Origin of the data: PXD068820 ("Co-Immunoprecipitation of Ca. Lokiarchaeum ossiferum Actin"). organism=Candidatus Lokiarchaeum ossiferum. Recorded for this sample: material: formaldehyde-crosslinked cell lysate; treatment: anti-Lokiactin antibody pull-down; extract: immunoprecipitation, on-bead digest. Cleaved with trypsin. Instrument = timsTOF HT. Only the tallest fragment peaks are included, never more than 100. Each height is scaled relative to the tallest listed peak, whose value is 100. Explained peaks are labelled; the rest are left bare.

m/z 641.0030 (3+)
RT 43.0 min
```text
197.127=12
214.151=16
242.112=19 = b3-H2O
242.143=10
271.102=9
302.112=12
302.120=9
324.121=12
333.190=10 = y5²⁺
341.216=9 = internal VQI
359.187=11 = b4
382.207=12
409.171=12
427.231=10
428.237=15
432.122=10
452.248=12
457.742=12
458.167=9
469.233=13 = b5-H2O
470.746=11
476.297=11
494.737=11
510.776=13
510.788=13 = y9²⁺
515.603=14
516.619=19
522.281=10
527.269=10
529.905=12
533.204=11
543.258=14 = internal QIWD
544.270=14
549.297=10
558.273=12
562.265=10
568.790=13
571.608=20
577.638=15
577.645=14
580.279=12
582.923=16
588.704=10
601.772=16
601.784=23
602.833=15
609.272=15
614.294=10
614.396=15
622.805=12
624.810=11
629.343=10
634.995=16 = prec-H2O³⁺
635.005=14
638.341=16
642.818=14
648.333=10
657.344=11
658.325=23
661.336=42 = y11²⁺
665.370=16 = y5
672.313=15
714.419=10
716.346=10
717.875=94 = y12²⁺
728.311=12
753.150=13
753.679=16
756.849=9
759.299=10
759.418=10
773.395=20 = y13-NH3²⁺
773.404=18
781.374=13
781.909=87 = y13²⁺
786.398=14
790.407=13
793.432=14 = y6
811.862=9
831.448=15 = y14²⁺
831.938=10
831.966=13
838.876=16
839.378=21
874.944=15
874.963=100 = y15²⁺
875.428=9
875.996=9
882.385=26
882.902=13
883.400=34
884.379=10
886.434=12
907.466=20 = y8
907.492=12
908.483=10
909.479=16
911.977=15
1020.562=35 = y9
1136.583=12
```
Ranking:
#1 TASVQIWDLGGQQAYRK, probability 99%
Modified residues: none | Molecular formula: C85H133N25O26 | Theoretical neutral mass: 1919.9854 Da | Bond coverage: 9 of 16 | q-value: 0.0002 | From protein: GTP-binding protein (NEF87_005027, A0ABY6I2G3) | Stretches of unproven order: T1-A2, W7-D8, Q13-K17